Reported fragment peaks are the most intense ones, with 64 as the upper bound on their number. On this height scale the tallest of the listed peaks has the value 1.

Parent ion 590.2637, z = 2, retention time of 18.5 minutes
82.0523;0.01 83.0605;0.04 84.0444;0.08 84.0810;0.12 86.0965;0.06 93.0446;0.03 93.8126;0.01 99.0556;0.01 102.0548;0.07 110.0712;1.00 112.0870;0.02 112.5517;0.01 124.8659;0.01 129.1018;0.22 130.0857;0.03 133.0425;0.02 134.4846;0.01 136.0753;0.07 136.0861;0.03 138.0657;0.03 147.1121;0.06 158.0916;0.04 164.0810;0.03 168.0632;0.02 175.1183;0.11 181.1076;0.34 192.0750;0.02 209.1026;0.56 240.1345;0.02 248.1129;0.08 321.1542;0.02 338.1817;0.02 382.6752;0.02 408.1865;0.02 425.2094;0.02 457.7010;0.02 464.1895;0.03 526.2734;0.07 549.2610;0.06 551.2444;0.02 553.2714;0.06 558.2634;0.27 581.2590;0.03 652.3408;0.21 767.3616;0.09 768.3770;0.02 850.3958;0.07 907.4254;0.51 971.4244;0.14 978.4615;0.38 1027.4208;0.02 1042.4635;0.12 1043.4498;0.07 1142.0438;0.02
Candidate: HAGM(ox)DVQSYR (prob. 99%)
Formula: C48H74N16O17S; Mass error: -0.9 ppm; Cleavages seen: 9 of 9; From protein: Aspartate aminotransferase (MEDL_18267, A0A8S3R3X9); Protein positions: 49-58; Measured neutral mass: 1178.513 Da; Stretches of unproven order: none
Labelled peaks:
110.0712 immonium H
209.1026 b2
907.4254 y8-CH4SO
978.4615 y9-CH4SO
181.1076 a2
558.2634 prec-CH4SO(2+)
652.3408 y5
971.4244 y8
1042.4635 y9
175.1183 y1
767.3616 y6
248.1129 b3-H2O
84.0444 immonium Q-NH3
136.0753 immonium Y
553.2714 y4
158.0916 y1-NH3
581.2590 prec-H2O(2+)
464.1895 b5-CH4SO
408.1865 y3-NH3
457.7010 y7(2+)
112.0870 immonium R-NH3
338.1817 y2
425.2094 y3
321.1542 y2-NH3

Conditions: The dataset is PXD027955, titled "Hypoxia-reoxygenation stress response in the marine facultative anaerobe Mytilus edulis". Sample origin: Mytilus edulis. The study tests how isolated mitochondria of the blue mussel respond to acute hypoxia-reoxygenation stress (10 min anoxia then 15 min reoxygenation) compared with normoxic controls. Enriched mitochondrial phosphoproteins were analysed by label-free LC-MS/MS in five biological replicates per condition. Recorded for this sample: material: digestive gland mitochondria; extract: phosphoprotein enrichment; treatment: normoxic control. The peptides come from proteins digested with trypsin. Acquisition was done on Q Exactive.